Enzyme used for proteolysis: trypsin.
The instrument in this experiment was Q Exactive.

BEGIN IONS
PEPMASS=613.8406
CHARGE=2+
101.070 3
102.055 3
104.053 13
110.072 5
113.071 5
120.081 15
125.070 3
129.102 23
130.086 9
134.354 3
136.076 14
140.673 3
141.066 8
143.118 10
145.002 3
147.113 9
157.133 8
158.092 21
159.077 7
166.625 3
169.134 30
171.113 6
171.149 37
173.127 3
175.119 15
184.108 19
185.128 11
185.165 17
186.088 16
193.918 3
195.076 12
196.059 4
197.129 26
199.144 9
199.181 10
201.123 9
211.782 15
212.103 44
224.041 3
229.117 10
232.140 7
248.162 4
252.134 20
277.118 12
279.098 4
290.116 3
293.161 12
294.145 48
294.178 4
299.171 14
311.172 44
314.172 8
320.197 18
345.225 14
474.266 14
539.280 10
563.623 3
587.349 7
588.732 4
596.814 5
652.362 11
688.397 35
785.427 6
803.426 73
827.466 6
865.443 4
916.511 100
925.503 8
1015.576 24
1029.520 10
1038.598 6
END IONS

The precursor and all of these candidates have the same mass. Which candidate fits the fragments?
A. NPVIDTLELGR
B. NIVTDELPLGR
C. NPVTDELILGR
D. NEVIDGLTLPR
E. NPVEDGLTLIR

Option A. Counting the matched b and y ions gives 13 for A, 3 for B, 7 for C, 1 for D and 5 for E.

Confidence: 99%
Peak identities: y8+ 916.511 | y7+ 803.426 | b3-NH3+ 294.145 | b3+ 311.172 | b2+ 212.103 | y6+ 688.397 | internal PV-CO 169.134 | internal PV 197.129 | y9+ 1015.576 | y1-NH3+ 158.092 | a2+ 184.108 | y1+ 175.119 | y4+ 474.266 | y3+ 345.225 | b3-H2O+ 293.161 | b2-NH3+ 195.076 | b5+ 539.280 | internal LG-CO 143.118 | internal ID 229.117 | internal ID-CO 201.123 | y2+ 232.140 | y5+ 587.349 | internal LG 171.113 | y5++ 294.178 | immonium E 102.055